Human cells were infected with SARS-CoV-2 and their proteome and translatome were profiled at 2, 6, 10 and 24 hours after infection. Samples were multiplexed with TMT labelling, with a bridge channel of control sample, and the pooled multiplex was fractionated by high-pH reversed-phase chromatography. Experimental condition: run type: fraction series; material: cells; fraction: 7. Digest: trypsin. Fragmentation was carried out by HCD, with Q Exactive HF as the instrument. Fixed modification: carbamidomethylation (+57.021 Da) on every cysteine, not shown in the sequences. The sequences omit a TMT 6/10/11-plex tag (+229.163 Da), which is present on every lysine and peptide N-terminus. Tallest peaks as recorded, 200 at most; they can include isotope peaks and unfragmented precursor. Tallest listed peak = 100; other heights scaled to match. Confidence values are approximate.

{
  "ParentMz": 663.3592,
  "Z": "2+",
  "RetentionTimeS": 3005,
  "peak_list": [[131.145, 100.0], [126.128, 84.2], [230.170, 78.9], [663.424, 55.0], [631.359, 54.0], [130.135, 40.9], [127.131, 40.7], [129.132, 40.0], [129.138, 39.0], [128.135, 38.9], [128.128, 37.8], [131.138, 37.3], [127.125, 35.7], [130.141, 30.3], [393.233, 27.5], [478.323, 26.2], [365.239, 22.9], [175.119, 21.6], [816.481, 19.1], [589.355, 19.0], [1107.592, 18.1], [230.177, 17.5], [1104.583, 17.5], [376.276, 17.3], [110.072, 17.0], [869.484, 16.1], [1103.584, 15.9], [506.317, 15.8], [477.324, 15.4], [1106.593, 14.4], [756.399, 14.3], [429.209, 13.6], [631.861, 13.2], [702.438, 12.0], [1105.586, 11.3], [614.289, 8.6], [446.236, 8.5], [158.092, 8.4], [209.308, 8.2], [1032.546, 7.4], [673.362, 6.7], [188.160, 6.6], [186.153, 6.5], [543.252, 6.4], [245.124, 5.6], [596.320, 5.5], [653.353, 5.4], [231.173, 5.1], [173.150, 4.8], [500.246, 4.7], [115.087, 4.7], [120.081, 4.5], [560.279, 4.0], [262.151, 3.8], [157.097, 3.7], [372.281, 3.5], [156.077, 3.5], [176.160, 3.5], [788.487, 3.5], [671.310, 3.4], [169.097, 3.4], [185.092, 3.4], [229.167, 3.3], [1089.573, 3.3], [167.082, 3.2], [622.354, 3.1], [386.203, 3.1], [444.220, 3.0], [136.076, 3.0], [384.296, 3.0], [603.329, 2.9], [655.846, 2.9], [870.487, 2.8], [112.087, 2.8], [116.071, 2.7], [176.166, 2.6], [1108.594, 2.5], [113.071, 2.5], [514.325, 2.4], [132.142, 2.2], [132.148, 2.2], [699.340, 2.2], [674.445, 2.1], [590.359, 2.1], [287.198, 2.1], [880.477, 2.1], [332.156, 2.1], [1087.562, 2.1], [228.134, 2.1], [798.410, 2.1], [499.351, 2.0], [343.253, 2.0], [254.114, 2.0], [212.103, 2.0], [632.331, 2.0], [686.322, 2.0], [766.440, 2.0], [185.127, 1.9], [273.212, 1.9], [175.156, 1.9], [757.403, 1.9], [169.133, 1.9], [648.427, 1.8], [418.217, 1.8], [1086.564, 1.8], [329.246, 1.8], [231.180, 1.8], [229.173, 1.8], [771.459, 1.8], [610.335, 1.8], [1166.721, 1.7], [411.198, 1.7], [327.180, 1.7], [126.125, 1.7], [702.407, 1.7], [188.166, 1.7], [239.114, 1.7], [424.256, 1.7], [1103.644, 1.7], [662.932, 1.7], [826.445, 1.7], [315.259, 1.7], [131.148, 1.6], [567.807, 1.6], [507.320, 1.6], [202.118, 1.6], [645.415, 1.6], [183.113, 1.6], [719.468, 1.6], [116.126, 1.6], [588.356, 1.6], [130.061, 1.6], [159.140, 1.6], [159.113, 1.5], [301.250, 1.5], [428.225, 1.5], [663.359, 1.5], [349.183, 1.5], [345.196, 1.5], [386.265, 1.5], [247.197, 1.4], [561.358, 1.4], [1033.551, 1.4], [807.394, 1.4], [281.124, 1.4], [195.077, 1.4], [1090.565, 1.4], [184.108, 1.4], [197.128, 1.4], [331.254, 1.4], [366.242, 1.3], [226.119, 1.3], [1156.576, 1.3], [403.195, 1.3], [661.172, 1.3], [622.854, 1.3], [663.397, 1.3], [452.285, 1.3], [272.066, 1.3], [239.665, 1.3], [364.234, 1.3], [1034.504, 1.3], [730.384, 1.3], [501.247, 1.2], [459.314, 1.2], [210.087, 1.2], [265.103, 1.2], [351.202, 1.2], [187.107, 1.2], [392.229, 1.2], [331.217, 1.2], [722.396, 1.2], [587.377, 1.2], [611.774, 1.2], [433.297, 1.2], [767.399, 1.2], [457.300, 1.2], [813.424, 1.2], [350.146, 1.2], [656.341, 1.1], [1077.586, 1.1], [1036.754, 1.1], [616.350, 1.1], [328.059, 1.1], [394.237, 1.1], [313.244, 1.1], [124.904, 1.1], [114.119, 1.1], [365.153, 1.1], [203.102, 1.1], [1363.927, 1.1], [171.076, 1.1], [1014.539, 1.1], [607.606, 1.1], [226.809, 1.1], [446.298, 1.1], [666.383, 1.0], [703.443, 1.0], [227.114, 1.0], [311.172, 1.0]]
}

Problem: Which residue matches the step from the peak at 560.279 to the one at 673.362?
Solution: Gap 113.083: leucine or isoleucine (L/I), residue mass 113.084.

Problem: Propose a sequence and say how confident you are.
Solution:
1. YIM[+15.9949]LNPSSR 99%

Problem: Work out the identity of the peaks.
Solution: reporter (131.145), reporter (126.128), cleaved tag (230.170), parent-CH4SO++ (631.359), reporter (130.135), reporter (127.131), reporter (129.132), reporter (129.138), reporter (128.135), reporter (128.128), reporter (131.138), reporter (127.125), reporter (130.141), b1 (393.233), a2 (478.323), a1 (365.239), y1 (175.119), b5-CH4SO (816.481), b3-CH4SO (589.355), y8-CH4SO (869.484), b2 (506.317), y7-CH4SO (756.399), y4-NH3 (429.209), parent-CH4SO++ M+1 (631.861), b4-CH4SO (702.438), y4 (446.236), y1-NH3 (158.092), y6 (673.362), y5-NH3 (543.252), y2-NH3 (245.124), b3 (653.353), cleaved tag M+1 (231.173), y5 (560.279), y2 (262.151), imm. Y (136.076), y8-CH4SO M+1 (870.487), imm. R-NH3 (112.087), reporter M+1 (132.142), reporter M+1 (132.148), b3-CH4SO M+1 (590.359), b5 (880.477), y3-NH3 (332.156), b4 (766.440), y7-CH4SO M+1 (757.403), reporter (126.125), reporter (131.148), b2 M+1 (507.320), y4-H2O (428.225), parent++ (663.359), y3 (349.183), a1 M+1 (366.242), b1 M+1 (394.237), b4-CH4SO M+1 (703.443)